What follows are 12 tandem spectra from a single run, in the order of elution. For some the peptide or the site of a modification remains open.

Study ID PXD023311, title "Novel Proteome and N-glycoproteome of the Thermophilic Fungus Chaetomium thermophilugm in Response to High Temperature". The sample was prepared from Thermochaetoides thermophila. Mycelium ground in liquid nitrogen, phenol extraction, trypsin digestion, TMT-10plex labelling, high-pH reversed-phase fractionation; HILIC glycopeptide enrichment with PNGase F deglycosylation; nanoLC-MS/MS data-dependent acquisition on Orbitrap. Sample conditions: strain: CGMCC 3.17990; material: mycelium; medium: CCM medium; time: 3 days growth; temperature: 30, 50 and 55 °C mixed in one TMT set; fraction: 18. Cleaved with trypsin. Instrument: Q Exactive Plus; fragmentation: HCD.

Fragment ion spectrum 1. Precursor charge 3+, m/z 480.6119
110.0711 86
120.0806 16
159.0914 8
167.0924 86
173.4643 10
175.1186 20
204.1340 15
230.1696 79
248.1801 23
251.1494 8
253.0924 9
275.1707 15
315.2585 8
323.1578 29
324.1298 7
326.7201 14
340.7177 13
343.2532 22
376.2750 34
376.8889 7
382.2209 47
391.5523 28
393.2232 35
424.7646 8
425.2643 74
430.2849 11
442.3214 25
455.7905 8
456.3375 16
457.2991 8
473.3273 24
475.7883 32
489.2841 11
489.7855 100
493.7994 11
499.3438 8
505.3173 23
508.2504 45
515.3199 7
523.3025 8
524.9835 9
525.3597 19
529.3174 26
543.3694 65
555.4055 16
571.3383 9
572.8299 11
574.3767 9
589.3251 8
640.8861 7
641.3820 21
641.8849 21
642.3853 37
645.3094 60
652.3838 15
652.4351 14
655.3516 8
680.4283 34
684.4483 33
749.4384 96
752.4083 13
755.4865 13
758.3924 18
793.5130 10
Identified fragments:
  175.1186 y1 +R
  393.2232 y3 +FA
  508.2504 y4 +D
  645.3094 y5 +H
  323.1578 y5++
  758.3924 y6 +L
  343.2532 b1 +(tmt)-L
  442.3214 b2 +V
  543.3694 b3 +T
  680.4283 b4 +H
  340.7177 b4++
  793.5130 b5 +L
  523.3025 b7++ +HD
  525.3597 b3-H2O
  315.2585 a1
  652.4351 a4
  110.0711 immonium H
  120.0806 immonium F
  230.1696 whole tag
Suggested sequence: (tmt)-LVTHLHDFAR at M+2 (0.99)
PTMs: a TMT 6/10/11-plex tag on the N-terminus | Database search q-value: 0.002

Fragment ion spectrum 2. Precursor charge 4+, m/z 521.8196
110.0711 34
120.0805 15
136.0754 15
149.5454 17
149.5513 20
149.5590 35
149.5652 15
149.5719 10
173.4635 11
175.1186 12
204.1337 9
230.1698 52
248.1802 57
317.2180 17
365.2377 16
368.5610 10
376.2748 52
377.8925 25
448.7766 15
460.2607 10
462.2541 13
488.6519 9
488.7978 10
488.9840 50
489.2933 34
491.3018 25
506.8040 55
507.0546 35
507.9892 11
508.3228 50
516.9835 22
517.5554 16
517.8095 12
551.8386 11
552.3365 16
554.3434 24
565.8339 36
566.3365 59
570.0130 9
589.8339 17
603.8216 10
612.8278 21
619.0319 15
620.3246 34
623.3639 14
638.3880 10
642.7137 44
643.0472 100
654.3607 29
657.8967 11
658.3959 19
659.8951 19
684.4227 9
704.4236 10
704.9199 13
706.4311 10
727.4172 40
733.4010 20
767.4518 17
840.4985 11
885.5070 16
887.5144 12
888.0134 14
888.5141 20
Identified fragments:
  376.2748 y1 +K(tmt)
  491.3018 y2 +D
  654.3607 y3 +Y
  767.4518 y4 +I
  448.7766 b6++
  565.8339 b8++ +PH
  657.8967 b10++ +LA
  488.7978 b7-NH3++
  110.0711 immonium H
  136.0754 immonium Y
  230.1698 whole tag
  566.3365 b8++ 13C
  658.3959 b10++ 13C
Suggested sequence: (tmt)-LNRPVSPHLAIYDK(tmt) at M+3 (0.50)

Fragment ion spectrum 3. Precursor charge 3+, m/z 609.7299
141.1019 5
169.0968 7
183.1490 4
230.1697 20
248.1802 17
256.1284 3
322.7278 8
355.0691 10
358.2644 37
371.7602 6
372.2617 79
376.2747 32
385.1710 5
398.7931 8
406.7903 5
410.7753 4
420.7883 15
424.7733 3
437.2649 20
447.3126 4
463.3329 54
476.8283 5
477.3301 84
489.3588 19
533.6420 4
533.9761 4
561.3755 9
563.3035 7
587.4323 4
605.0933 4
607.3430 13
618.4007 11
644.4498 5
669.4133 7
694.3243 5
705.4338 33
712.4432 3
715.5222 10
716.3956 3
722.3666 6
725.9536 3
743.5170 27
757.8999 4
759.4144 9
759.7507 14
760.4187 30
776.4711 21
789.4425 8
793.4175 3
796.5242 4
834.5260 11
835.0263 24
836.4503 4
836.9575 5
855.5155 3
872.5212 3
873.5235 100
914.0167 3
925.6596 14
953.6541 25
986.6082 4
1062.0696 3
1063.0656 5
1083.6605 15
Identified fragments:
  376.2747 y1 +K(tmt)
  489.3588 y2 +I
  618.4007 y3 +E
  705.4338 y4 +S
  776.4711 y5 +A
  873.5235 y6 +P
  437.2649 y6++
  986.6082 y7 +I
  1083.6605 y8 +P
  587.4323 b1 +(tmt)-K(tmt)
  644.4498 b2 +G
  322.7278 b2++
  743.5170 b3 +V
  372.2617 b3++
  420.7883 b4++ +P
  953.6541 b5 +I
  477.3301 b5++
  561.3755 b7++ +PA
  669.4133 b9++ +SE
  725.9536 b10++ +I
  358.2644 y1-H2O
  855.5155 y6-H2O
  715.5222 a3
  925.6596 a5
  141.1019 internal PA-CO
  169.0968 internal PA
  256.1284 internal PAS
  385.1710 internal PASE
  230.1697 whole tag
Suggested sequence: (tmt)-K(tmt)GVPIPASEIK(tmt) at M+1 (0.99)
PTMs: a TMT 6/10/11-plex tag on the N-terminus, a TMT 6/10/11-plex tag on K1 and a TMT 6/10/11-plex tag on K11 | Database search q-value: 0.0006

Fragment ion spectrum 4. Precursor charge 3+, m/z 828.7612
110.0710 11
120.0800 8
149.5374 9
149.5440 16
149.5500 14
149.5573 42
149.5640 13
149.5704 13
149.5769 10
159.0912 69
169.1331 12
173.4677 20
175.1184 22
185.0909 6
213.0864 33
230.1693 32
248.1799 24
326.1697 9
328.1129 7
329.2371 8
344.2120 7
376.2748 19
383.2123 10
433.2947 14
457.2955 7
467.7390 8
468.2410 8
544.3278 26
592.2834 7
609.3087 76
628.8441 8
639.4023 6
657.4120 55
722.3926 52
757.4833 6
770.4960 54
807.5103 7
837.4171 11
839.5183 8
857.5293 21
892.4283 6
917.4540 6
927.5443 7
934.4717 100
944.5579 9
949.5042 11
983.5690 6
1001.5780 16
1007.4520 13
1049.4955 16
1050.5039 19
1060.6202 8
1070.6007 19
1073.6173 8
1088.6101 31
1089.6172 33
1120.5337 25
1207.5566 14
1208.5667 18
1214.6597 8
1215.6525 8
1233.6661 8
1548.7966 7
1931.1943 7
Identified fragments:
  175.1184 y1 +R
  383.2123 y3 +AH
  609.3087 y5 +PE
  722.3926 y6 +I
  837.4171 y7 +D
  934.4717 y8 +P
  467.7390 y8++
  1049.4955 y9 +D
  1120.5337 y10 +A
  1207.5566 y11 +S
  344.2120 b1 +(tmt)-N
  457.2955 b2 +L
  544.3278 b3 +S
  657.4120 b4 +L
  770.4960 b5 +L
  857.5293 b6 +S
  944.5579 b7 +S
  1001.5780 b8 +G
  1088.6101 b9 +S
  592.2834 y5-NH3
  639.4023 b4-H2O
  839.5183 b6-H2O
  983.5690 b8-H2O
  1070.6007 b9-H2O
  1060.6202 a9
  185.0909 internal DP-CO
  213.0864 internal DP
  326.1697 internal PDI
  328.1129 internal DPD
  110.0710 immonium H
  159.0912 immonium W
  230.1693 whole tag
  468.2410 y8++ 13C
  1050.5039 y9 13C
  1089.6172 b9 13C
  1208.5667 y11 13C
Suggested sequence: (tmt)-NLSLLSSGSWSADPDIPEAHR at M+3 (0.99)
PTMs: a TMT 6/10/11-plex tag on the N-terminus

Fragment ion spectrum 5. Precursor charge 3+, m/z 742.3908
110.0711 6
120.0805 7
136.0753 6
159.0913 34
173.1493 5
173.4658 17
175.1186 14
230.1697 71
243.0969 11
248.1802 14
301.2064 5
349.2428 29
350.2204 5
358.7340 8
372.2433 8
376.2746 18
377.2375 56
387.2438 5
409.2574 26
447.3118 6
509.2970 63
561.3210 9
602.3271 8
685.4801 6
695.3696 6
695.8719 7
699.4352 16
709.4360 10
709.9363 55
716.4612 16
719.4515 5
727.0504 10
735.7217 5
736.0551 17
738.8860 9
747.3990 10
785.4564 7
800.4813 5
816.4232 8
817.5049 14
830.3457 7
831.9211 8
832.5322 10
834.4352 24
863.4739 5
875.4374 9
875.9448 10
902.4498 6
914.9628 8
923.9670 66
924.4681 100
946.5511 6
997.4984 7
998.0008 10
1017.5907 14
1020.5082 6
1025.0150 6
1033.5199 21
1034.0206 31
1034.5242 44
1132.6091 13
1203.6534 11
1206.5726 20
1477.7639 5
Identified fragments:
  175.1186 y1 +R
  716.4612 y4 +PSK(tmt)
  358.7340 y4++
  817.5049 y5 +T
  409.2574 y5++
  946.5511 y6 +E
  1017.5907 y7 +A
  509.2970 y7++
  1132.6091 y8 +D
  1203.6534 y9 +A
  602.3271 y9++
  695.3696 y10++ +W
  738.8860 y11++ +S
  831.9211 y12++ +W
  875.4374 y13++ +S
  923.9670 y14++ +P
  377.2375 b1 +(tmt)-F
  561.3210 b3 +PS
  747.3990 b4 +W
  834.4352 b5 +S
  1020.5082 b6 +W
  1206.5726 b8 +AD
  1025.0150 b14++
  301.2064 y3-H2O++
  699.4352 y4-NH3
  350.2204 y4-NH3++
  800.4813 y5-NH3
  914.9628 y14-H2O++
  816.4232 b5-H2O
  349.2428 a1
  735.7217 p-H2O+++
  736.0551 p-NH3+++
  120.0805 immonium F
  159.0913 immonium W
  230.1697 whole tag
  695.8719 y10++ 13C
  875.9448 y13++ 13C
  924.4681 y14++ 13C
Suggested sequence: (tmt)-FPSWSWADAETPSK(tmt)R at M+2 (0.99)
PTMs: a TMT 6/10/11-plex tag on the N-terminus and a TMT 6/10/11-plex tag on K14 | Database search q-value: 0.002

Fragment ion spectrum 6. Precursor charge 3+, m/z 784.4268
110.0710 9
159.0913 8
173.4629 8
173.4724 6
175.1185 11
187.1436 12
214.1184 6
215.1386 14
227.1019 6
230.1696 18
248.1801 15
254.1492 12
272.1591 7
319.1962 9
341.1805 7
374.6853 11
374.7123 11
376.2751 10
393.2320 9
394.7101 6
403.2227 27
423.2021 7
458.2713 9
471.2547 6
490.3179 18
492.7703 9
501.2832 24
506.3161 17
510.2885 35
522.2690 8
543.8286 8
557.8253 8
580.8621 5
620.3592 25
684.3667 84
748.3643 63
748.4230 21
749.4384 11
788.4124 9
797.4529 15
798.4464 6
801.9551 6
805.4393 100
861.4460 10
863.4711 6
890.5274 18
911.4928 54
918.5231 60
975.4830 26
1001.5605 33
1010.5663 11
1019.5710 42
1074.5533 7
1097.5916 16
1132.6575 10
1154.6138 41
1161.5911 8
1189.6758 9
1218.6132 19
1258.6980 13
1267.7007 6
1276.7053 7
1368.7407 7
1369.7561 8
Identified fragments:
  175.1185 y1 +R
  423.2021 y3 +TM(ox)
  522.2690 y4 +V
  748.3643 y6 +PE
  374.6853 y6++
  861.4460 y7 +L
  975.4830 y8 +N
  1074.5533 y9 +V
  1161.5911 y10 +S
  1218.6132 y11 +G
  393.2320 b1 +(tmt)-Y
  506.3161 b2 +I
  620.3592 b3 +N
  748.4230 b4 +Q
  805.4393 b5 +G
  918.5231 b6 +I
  1019.5710 b7 +T
  1132.6575 b8 +L
  1189.6758 b9 +G
  1276.7053 b10 +S
  458.2713 y4-CH4SO
  684.3667 y6-CH4SO
  797.4529 y7-CH4SO
  911.4928 y8-CH4SO
  1010.5663 y9-CH4SO
  1097.5916 y10-CH4SO
  1154.6138 y11-CH4SO
  1267.7007 y12-CH4SO
  1368.7407 y13-CH4SO
  788.4124 b5-NH3
  1001.5605 b7-H2O
  1258.6980 b10-H2O
  890.5274 a6
  187.1436 internal IT-CO
  214.1184 internal VN
  215.1386 internal IT
  227.1019 internal PE
  254.1492 internal GIT-H2O
  272.1591 internal GIT
  230.1696 whole tag
Suggested sequence: (tmt)-YINQGITLGSVNLPEVTM(ox)R at M+1 (0.99)
PTMs: a TMT 6/10/11-plex tag on the N-terminus and oxidation on M18 | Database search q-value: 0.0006

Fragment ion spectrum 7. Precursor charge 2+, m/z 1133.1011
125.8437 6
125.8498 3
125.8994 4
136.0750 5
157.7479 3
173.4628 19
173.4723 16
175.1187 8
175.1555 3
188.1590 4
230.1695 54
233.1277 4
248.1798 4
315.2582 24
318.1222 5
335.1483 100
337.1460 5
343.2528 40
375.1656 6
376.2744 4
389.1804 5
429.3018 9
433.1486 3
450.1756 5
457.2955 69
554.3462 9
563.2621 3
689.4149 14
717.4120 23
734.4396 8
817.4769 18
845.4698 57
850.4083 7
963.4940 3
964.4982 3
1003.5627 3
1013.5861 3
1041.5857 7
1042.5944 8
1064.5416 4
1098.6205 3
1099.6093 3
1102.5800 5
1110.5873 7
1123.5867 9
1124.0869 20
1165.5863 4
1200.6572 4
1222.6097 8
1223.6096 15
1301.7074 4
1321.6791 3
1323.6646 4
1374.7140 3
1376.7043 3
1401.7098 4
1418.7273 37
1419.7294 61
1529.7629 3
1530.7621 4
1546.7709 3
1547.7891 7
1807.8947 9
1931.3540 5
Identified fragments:
  175.1187 y1 +R
  335.1483 y2 +C(cam)
  450.1756 y3 +D
  563.2621 y4 +I
  850.4083 y7 +TSV
  963.4940 y8 +I
  1064.5416 y9 +T
  1165.5863 y10 +T
  1222.6097 y11 +G
  1321.6791 y12 +V
  1418.7273 y13 +P
  1546.7709 y14 +Q
  343.2528 b1 +(tmt)-I
  457.2955 b2 +N
  554.3462 b3 +P
  717.4120 b4 +Y
  845.4698 b5 +Q
  1041.5857 b7 +PV
  1098.6205 b8 +G
  318.1222 y2-NH3
  433.1486 y3-NH3
  1401.7098 y13-NH3
  1529.7629 y14-NH3
  315.2582 a1
  429.3018 a2
  689.4149 a4
  817.4769 a5
  1123.5867 p-NH3++
  375.1656 internal NPY
  389.1804 internal PYQ
  136.0750 immonium Y
  230.1695 whole tag
  964.4982 y8 13C
  1042.5944 b7 13C
  1124.0869 p-NH3++ 13C
  1223.6096 y11 13C
  1419.7294 y13 13C
  1530.7621 y14-NH3 13C
Suggested sequence: (tmt)-INPYQPVGTTITSVIDC(cam)R at M+2 (0.99)
PTMs: a TMT 6/10/11-plex tag on the N-terminus and carbamidomethylation on C17 | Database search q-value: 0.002

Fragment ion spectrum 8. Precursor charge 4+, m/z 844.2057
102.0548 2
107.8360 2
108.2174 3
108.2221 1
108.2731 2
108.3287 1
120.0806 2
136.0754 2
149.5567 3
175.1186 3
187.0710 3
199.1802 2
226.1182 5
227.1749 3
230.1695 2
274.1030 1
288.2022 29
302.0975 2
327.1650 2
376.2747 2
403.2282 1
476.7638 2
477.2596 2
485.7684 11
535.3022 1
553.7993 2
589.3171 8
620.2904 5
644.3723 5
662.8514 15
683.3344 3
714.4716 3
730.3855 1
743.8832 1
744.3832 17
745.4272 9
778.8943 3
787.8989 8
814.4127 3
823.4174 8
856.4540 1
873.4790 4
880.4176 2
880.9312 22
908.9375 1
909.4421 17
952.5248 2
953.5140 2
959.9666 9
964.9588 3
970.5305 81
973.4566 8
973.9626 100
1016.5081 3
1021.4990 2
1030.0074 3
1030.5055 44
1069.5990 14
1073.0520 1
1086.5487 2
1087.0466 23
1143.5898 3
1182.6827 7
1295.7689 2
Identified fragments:
  175.1186 y1 +R
  288.2022 y2 +I
  403.2282 y3 +D
  644.3723 y6 +GAL
  873.4790 y8 +QT
  970.5305 y9 +P
  485.7684 y9++
  1069.5990 y10 +V
  535.3022 y10++
  1182.6827 y11 +I
  1295.7689 y12 +L
  856.4540 y8-NH3
  952.5248 y9-H2O
  476.7638 y9-H2O++
  477.2596 y9-NH3++
  880.4176 b12-NH3++
  274.1030 internal SAD
  302.0975 internal DGE
  327.1650 internal PQT
  102.0548 immonium E
  120.0806 immonium F
  136.0754 immonium Y
  230.1695 whole tag
Suggested sequence: (tmt)-SM(ox)GDK(tmt)EAFYSADGEILIVPQTGALDIR at M+3 (0.55); alternatively (tmt)-SMGDK(tmt)EAFYSADGEILIVP(ox)QTGALDIR at M+3 (0.35)
Localization is not certain.

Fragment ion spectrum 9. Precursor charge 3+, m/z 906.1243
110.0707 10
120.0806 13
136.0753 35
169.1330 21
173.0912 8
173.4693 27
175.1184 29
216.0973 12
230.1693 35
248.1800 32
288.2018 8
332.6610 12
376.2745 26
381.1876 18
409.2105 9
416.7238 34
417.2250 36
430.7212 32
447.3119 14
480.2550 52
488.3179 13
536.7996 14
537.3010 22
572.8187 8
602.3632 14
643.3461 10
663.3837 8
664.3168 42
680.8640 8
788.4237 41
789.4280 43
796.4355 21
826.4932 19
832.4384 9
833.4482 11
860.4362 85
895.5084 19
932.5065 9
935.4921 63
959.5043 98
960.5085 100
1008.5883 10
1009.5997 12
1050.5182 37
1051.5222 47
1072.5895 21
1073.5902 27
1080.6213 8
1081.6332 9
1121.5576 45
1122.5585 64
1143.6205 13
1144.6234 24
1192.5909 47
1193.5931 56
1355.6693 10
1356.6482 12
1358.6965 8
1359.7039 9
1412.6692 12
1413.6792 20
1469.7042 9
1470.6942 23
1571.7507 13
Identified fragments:
  175.1184 y1 +R
  288.2018 y2 +L
  488.3179 y4 +SL
  602.3632 y5 +N
  788.4237 y7 +GE
  935.4921 y8 +F
  1050.5182 y9 +D
  1121.5576 y10 +A
  1192.5909 y11 +A
  1412.6692 y13 +GY
  1469.7042 y14 +G
  664.3168 b4
  860.4362 b6 +PV
  959.5043 b7 +V
  1072.5895 b8 +L
  1143.6205 b9 +A
  796.4355 b6-CH4SO
  895.5084 b7-CH4SO
  1008.5883 b8-CH4SO
  832.4384 a6
  216.0973 internal TGG
  120.0806 immonium F
  136.0753 immonium Y
  230.1693 whole tag
  789.4280 y7 13C
  833.4482 a6 13C
  960.5085 b7 13C
  1009.5997 b8-CH4SO 13C
  1051.5222 y9 13C
  1073.5902 b8 13C
  1122.5585 y10 13C
  1144.6234 b9 13C
  1193.5931 y11 13C
  1413.6792 y13 13C
Suggested sequence: (tmt)-TM(ox)EGPVVLATGGYAADFGENSLLR at M+3 (0.90)
PTMs: a TMT 6/10/11-plex tag on the N-terminus and oxidation on M2

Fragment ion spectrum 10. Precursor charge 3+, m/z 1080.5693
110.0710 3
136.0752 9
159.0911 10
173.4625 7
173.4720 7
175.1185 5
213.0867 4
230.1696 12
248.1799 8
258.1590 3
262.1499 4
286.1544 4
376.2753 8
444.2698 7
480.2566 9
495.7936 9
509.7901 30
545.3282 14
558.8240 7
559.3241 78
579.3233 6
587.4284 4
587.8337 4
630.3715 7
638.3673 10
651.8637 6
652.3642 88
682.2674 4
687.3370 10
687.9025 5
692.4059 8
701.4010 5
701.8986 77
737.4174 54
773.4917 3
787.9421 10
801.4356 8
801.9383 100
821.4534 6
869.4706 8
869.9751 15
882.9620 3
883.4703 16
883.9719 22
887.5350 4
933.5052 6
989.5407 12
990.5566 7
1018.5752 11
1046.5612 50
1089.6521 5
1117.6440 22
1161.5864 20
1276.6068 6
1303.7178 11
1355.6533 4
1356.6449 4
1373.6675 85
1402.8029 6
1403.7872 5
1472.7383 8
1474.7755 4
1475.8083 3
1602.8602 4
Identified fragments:
  175.1185 y1 +R
  262.1499 y2 +S
  480.2566 y4 +AF
  579.3233 y5 +V
  692.4059 y6 +I
  821.4534 y7 +E
  989.5407 y9 +PA
  1046.5612 y10 +G
  1161.5864 y11 +D
  1276.6068 y12 +D
  1373.6675 y13 +P
  687.3370 y13++
  1472.7383 y14 +V
  587.4284 b1 +(tmt)-K(tmt)
  773.4917 b3 +GE
  887.5350 b4 +N
  444.2698 b4++
  1018.5752 b5 +M
  509.7901 b5++
  1117.6440 b6 +V
  559.3241 b6++
  1303.7178 b7 +W
  652.3642 b7++
  701.8986 b8++ +V
  737.4174 b9++ +A
  1602.8602 b10 +E
  801.9383 b10++
  883.4703 b11++ +Y
  1355.6533 y13-H2O
  1356.6449 y13-NH3
  1089.6521 a6
  213.0867 internal PD
  258.1590 internal VW-CO
  286.1544 internal VW
  136.0752 immonium Y
  159.0911 immonium W
  230.1696 whole tag
  883.9719 b11++ 13C
Suggested sequence: (tmt)-K(tmt)GENMVWVAEYVPDDGPAEIVAFSR at M+2 (0.90)
PTMs: a TMT 6/10/11-plex tag on the N-terminus and a TMT 6/10/11-plex tag on K1 | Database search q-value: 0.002

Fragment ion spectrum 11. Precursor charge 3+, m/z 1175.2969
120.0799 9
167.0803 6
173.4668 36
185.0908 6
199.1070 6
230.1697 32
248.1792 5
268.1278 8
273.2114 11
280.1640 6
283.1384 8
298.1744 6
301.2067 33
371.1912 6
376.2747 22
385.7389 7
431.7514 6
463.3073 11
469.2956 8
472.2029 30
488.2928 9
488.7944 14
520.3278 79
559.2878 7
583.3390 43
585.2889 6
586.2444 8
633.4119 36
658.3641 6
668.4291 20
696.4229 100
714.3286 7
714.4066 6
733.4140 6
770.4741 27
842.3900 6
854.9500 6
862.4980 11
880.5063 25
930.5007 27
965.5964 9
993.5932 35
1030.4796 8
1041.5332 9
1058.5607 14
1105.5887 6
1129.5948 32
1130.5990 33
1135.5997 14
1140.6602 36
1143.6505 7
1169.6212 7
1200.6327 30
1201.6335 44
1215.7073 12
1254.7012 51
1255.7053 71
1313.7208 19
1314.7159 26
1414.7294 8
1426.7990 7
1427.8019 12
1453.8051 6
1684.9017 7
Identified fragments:
  376.2747 y1 +K(tmt)
  463.3073 y2 +S
  520.3278 y3 +G
  633.4119 y4 +I
  770.4741 y5 +H
  385.7389 y5++
  930.5007 y6 +C(cam)
  1058.5607 y7 +Q
  1129.5948 y8 +A
  1200.6327 y9 +A
  1313.7208 y10 +L
  1426.7990 y11 +L
  301.2067 b1 +(tmt)-A
  469.2956 b3 +PA
  583.3390 b4 +N
  696.4229 b5 +L
  880.5063 b7 +PS
  993.5932 b8 +I
  1140.6602 b9 +F
  1254.7012 b10 +N
  1041.5332 y7-NH3
  862.4980 b7-H2O
  273.2114 a1
  668.4291 a5
  965.5964 a8
  167.0803 internal PS-H2O
  185.0908 internal PS
  199.1070 internal PT
  280.1640 internal LPS-H2O
  283.1384 internal PAN
  298.1744 internal LPS
  371.1912 internal IEQ
  472.2029 internal PTSAD
  559.2878 internal PSIFN
  585.2889 internal PTSADI
  120.0799 immonium F
  230.1697 whole tag
  1130.5990 y8 13C
  1201.6335 y9 13C
  1255.7053 b10 13C
  1314.7159 y10 13C
  1427.8019 y11 13C
Suggested sequence: (tmt)-APANLPSIFNPTSADIEQLLAAQC(cam)HIGSK(tmt) at M+2 (0.90); alternatively (tmt)-APANLPSIFNPTSADIEQ(deam)LLAAQC(cam)HIGSK(tmt) at M+1 (0.05)
A deamidated peptide is hard to tell from a heavier isotope of the unmodified one.
PTMs: a TMT 6/10/11-plex tag on the N-terminus, carbamidomethylation on C24 and a TMT 6/10/11-plex tag on K29 | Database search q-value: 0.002

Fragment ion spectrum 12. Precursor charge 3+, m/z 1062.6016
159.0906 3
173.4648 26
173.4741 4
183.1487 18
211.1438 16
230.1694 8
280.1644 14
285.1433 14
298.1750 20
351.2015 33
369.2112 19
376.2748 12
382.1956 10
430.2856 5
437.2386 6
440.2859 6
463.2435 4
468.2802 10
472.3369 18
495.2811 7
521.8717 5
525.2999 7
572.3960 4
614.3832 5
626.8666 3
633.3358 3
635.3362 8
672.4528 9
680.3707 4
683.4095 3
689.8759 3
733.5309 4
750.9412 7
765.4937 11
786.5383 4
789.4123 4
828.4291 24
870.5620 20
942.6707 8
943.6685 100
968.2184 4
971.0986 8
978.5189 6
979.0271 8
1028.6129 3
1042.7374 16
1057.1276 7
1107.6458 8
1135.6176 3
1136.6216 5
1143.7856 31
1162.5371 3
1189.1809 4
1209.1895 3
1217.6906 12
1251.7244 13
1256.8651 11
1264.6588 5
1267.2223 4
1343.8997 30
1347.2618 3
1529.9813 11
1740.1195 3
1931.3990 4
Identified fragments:
  376.2748 y1 +K(tmt)
  614.3832 y3 +HT
  1251.7244 y9
  430.2856 b2 +(tmt)-SL
  828.4291 b6
  1135.6176 b9 +PPI
  1264.6588 b10 +E
  230.1694 whole tag
  1136.6216 b9 13C
Suggested sequence: (tmt)-SLPEGDPPIEIESLIIPAVQELHTK(tmt) at M+2 (0.90)
PTMs: a TMT 6/10/11-plex tag on the N-terminus and a TMT 6/10/11-plex tag on K25 | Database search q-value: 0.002